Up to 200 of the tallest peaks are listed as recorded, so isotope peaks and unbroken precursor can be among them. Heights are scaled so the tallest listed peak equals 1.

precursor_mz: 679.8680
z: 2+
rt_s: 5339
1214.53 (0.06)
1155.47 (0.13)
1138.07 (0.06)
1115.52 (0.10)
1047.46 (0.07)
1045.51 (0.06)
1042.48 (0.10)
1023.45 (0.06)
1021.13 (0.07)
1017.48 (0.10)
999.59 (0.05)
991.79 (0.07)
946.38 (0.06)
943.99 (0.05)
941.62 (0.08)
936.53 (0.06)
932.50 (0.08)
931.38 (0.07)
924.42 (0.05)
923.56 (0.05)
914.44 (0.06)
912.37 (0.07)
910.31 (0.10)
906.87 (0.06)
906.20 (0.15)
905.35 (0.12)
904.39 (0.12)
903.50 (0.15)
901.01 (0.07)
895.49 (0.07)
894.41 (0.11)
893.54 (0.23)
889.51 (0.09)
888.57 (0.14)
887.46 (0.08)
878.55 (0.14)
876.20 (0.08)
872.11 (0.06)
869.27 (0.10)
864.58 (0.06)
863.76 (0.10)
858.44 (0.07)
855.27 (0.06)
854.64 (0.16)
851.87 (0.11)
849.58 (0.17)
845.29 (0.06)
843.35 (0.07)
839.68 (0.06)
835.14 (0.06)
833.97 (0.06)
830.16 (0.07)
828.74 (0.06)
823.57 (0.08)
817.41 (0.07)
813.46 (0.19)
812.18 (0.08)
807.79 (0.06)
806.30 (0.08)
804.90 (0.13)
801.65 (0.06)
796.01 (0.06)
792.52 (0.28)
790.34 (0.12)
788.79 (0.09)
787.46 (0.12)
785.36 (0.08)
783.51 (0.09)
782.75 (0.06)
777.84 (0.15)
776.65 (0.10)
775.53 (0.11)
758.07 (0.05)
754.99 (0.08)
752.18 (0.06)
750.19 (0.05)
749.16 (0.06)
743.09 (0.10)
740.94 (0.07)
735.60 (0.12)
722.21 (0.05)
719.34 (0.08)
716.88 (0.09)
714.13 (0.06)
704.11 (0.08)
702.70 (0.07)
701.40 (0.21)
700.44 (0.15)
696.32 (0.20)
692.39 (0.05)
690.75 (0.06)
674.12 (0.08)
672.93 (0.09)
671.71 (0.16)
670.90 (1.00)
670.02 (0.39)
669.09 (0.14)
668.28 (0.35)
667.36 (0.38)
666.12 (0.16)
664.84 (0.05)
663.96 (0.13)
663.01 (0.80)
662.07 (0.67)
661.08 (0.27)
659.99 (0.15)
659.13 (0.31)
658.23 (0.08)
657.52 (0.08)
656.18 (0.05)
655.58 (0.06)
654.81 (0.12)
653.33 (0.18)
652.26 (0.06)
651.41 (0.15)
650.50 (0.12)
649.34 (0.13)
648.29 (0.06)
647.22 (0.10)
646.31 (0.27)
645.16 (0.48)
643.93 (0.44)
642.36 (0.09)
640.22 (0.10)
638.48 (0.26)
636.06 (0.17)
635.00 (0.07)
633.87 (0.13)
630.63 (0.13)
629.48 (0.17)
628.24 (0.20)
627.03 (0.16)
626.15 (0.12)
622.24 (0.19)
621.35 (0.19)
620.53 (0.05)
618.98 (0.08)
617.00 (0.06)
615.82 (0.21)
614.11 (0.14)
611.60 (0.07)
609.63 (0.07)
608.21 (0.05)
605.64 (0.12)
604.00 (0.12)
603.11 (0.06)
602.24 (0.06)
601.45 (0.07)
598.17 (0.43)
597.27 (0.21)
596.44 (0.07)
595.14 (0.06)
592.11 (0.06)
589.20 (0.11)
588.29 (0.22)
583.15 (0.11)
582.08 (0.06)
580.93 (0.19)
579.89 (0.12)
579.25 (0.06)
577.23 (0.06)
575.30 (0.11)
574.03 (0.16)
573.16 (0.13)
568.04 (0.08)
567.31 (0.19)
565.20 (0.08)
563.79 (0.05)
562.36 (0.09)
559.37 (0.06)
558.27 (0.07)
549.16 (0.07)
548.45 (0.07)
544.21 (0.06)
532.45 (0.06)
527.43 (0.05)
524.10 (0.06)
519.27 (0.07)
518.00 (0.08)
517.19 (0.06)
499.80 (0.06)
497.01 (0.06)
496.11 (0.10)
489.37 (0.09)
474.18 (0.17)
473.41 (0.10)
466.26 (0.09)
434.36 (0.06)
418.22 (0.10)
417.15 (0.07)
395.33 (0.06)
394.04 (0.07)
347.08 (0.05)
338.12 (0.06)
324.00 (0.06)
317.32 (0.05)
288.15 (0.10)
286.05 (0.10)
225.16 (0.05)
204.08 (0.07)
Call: (pyro)-QLLQTFAQELGK [98%]
Calculated monoisotopic mass: 1357.7242 Da
Matched intensity: 12%
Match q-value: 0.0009
Stretches of unproven order: Q1-L2, L3-Q4, Q8-E9, G11-K12
Fragment matches: y2+ = 204.08, y3+ = 317.32, y6+ = 645.16, y7+ = 792.52, y8+ = 893.54, b2+ = 225.16, b4+ = 466.26, b5+ = 567.31, b7+ = 785.36, b9+ = 1042.48, b6-H2O+ = 696.32, prec-H2O++ = 670.90, y8+ M+1 = 894.41

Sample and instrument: The proteins were cleaved with trypsin. MS2 fragmentation method: CID. MS2 resolution: low (0.5 m/z tolerance).